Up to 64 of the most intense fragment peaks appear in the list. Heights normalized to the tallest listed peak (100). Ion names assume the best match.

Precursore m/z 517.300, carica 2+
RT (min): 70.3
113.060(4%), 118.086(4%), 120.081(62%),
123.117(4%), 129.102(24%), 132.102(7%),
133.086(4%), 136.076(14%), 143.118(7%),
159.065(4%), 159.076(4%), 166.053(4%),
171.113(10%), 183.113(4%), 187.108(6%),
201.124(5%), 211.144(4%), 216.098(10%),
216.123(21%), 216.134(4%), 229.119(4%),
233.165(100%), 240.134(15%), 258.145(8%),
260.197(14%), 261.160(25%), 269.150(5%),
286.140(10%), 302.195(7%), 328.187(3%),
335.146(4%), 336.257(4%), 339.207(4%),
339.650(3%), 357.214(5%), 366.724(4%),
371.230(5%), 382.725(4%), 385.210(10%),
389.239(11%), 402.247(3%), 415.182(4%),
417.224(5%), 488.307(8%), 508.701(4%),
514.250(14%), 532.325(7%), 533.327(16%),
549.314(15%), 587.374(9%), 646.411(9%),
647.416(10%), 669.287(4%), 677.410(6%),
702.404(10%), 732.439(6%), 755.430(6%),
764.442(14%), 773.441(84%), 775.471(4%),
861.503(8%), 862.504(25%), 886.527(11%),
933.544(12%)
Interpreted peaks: 132.102 y1+, 260.197 y2+, 389.239 y3+, 488.307 y4+, 587.374 y5+, 702.404 y6+, 773.441 y7+, 886.527 y8+, 261.160 b2+, 371.230 y3-H2O+, 755.430 y7-H2O+, 233.165 a2+, 201.124 VE-CO internal, 229.119 VE internal, 240.134 EK-H2O internal, 258.145 EK internal, 286.140 ADV internal, 328.187 VVE internal, 357.214 VEK internal, 385.210 ADVV internal, 120.081 imm F
Rank 1: FIADVVEKI (high, 99%)
Modifications: none
Chemical formula: C49H80N10O14
Calculated monoisotopic mass: 1032.5855 Da
Intensity explained: 55%
Backbone bonds with an ion: 8 of 8
Observed mass: 1032.585 Da

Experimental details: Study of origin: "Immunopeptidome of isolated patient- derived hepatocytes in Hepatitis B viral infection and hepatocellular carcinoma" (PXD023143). In terms of species, the sample is from Homo sapiens. Sample conditions: extract: HLA-I bound peptides (immunoprecipitation). Was there a digestion step? No, the peptides were measured without protease treatment. Acquisition: HCD on Orbitrap Fusion Lumos.